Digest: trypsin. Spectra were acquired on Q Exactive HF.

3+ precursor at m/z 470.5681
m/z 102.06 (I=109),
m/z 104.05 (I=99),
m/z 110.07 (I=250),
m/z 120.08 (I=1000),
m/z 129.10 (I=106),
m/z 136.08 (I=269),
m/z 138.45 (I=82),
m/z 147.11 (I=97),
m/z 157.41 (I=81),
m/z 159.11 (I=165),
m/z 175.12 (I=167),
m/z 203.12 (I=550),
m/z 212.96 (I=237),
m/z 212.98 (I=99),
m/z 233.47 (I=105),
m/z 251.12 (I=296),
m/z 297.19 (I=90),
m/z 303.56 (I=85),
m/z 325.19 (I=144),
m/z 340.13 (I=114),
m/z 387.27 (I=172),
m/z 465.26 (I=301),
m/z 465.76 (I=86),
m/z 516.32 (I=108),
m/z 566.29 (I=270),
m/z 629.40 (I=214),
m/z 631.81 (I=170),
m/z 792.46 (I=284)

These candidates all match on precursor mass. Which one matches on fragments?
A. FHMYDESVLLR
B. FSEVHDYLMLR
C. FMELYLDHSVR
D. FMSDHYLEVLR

Choice D, FMSDHYLEVLR.

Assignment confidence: very strong, 99%
Peak identities:
102.06 → immonium E
104.05 → immonium M
110.07 → immonium H
120.08 → immonium F
136.08 → immonium Y
175.12 → y1
251.12 → a2
340.13 → internal-SDH
387.27 → y3
465.26 → y7^2+
516.32 → y4
566.29 → y9^2+
629.40 → y5
631.81 → y10^2+
792.46 → y6